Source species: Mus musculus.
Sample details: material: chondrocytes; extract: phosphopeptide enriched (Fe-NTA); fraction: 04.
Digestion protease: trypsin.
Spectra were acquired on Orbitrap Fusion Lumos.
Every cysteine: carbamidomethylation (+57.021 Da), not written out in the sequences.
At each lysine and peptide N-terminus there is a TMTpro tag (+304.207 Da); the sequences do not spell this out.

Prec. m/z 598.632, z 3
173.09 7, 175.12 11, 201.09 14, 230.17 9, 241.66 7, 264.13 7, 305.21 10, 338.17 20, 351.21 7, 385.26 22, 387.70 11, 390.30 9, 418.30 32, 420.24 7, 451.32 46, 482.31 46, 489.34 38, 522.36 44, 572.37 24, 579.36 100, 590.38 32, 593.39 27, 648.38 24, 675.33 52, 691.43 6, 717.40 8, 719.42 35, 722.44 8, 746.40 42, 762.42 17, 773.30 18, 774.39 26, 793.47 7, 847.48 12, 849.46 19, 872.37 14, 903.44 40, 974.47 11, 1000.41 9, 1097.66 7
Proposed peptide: DAS(ph)DVEAEAAK
Match confidence: secure, 99%
PTMs: phosphorylation on S3
Formula: C60[13C]14H123N14[15N]4O30P
Calculated mass: 1792.8741 Da
Matched intensity: 35%
Source protein: Ankyrin repeat domain-containing protein 11 (Ankrd11, E9Q4F7)
Protein's organism: Mus musculus
Neutral mass: 1792.874 Da
Stretches of unproven order: A2-D4
Fragment annotation:
451.32 y(1) +K
522.36 y(2) +A
593.39 y(3) +A
722.44 y(4) +E
793.47 y(5) +A
420.24 b(1) +D
773.30 b(4) +AS(ph)D
872.37 b(5) +V
675.33 b(4)-H3PO4
774.39 b(5)-H3PO4
903.44 b(6)-H3PO4
974.47 b(7)-H3PO4
305.21 cleaved tag